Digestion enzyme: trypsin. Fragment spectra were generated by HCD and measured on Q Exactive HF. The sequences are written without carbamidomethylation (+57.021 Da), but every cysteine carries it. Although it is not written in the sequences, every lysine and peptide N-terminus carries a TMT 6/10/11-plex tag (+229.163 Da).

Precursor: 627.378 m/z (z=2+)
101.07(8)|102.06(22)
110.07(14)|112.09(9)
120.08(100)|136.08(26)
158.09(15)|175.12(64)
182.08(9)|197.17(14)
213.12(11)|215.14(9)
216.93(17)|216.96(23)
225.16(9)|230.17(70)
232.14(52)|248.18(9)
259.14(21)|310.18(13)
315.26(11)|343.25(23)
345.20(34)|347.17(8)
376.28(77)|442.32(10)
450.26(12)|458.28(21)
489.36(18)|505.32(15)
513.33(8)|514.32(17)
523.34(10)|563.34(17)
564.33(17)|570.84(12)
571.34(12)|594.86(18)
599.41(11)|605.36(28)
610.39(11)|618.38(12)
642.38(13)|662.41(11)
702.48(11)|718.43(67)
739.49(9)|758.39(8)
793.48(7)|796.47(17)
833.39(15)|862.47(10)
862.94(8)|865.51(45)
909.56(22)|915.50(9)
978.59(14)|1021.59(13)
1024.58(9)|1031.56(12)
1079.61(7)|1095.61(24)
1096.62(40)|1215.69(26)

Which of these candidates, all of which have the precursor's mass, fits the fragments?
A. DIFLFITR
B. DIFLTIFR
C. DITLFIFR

A - DIFLFITR. Matching b and y ions: 9 for A, 7 for B and 5 for C.

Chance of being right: 99%
Ion assignments:
  175.12 y1
  796.47 y6
  909.56 y7
  345.20 b1
  458.28 b2
  605.36 b3
  718.43 b4
  865.51 b5
  978.59 b6
  158.09 y1-NH3
  259.14 y2-NH3
  618.38 p-H2O²⁺
  112.09 imm(R-NH3)
  120.08 imm(F)
  230.17 cleaved tag